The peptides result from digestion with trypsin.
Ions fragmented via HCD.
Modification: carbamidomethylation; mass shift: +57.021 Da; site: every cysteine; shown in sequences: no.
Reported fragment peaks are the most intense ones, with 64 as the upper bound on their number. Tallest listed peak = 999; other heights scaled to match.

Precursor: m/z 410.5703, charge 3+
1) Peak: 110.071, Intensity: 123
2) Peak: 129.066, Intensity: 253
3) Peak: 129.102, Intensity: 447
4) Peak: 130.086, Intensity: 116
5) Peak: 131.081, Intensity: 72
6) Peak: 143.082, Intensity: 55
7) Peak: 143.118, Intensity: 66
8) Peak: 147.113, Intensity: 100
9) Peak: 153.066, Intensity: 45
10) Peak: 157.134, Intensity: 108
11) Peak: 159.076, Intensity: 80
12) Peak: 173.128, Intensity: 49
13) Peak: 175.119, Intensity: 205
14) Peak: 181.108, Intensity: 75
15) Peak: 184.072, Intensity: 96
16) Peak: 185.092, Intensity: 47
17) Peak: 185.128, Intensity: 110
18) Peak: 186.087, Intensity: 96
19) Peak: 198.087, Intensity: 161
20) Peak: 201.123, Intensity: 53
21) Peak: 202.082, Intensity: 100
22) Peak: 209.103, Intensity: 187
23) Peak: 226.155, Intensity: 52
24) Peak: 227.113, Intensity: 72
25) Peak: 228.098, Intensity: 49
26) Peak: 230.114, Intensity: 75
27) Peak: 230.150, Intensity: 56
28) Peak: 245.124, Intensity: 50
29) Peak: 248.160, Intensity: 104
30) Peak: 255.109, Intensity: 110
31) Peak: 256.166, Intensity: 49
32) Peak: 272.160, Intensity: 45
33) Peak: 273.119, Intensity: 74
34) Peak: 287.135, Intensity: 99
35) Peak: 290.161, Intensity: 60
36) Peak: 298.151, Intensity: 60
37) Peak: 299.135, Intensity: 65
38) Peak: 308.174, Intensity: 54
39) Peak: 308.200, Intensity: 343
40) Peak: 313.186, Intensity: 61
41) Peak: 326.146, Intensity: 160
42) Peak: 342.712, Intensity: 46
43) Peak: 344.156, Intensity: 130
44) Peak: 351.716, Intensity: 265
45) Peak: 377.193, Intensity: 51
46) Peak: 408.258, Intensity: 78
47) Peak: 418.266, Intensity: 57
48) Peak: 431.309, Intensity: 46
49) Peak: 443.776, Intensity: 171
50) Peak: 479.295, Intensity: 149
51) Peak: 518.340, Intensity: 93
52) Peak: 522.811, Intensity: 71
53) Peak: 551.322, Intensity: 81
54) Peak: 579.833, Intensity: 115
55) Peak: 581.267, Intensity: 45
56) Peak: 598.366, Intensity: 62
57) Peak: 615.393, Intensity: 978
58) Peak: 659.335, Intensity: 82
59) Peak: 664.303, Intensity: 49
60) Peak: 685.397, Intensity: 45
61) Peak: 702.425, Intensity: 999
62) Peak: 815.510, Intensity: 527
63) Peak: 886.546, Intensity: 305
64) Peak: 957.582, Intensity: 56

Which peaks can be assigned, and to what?
129.066 [b2] | 131.081 [int SA-CO] | 143.082 [int AA] | 157.134 [int AL-CO] | 159.076 [int SA] | 173.128 [int LS-CO] | 175.119 [y1] | 184.072 [int GGS-H2O] | 185.092 [int SP] | 185.128 [int AL] | 186.087 [b3] | 201.123 [int LS] | 202.082 [int GGS] | 230.114 [int SAA] | 245.124 [a4] | 255.109 [b4-H2O] | 256.166 [int AAL] | 272.160 [int ALS] | 273.119 [b4] | 287.135 [int GSAA] | 308.200 [y5++] | 313.186 [int PSK] | 326.146 [b5-H2O] | 342.712 [y6-H2O++] | 344.156 [b5] | 351.716 [y6++] | 408.258 [y7++] | 431.309 [y3] | 443.776 [y8++] | 479.295 [y9++] | 518.340 [y4] | 522.811 [y10++] | 551.322 [y11++] | 579.833 [y12++] | 598.366 [y5-NH3] | 615.393 [y5] | 685.397 [y6-NH3] | 702.425 [y6] | 815.510 [y7] | 886.546 [y8] | 957.582 [y9]

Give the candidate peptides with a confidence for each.
AGGSAALSPSKKR [very high, 99%]

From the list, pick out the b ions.
b2, b3, b4 and b5.